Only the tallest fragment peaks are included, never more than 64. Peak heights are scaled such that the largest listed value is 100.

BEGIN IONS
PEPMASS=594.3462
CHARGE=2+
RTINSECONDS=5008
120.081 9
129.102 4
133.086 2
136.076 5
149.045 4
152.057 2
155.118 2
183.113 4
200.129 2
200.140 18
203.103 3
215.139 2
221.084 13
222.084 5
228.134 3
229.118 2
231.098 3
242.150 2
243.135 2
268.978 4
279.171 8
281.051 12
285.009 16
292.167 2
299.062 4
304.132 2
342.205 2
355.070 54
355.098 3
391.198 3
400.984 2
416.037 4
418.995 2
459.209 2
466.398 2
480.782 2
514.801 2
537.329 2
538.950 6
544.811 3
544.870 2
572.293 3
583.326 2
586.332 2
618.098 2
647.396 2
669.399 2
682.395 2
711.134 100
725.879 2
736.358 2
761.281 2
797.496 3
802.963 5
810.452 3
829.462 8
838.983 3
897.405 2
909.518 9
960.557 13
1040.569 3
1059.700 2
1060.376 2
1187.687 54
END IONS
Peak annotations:
immonium F	120.081
immonium Y	136.076
a2	200.140
b2	228.134
y2	279.171
b3	391.198
y7++	480.782
y8++	537.329
y5	669.399
y6	797.496
b6	810.452
b7	909.518
y7	960.557
p	1187.687
Rank 1: NLYKKYVFL (0.99)
Mods: none | Monoisotopic mass: 1186.6750 Da | Precursor error: +2.4 ppm | Explained intensity: 29%

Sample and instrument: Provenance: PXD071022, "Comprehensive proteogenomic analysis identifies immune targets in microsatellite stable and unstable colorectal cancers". Organism of origin: Homo sapiens. Sample conditions: material: primary tumor tissue (colon); clinical group: colorectal adenocarcinoma; extract: HLA class I peptides (W6/32 immunoprecipitation). There was no protease digestion in this experiment. For these measurements the instrument was Orbitrap Ascend.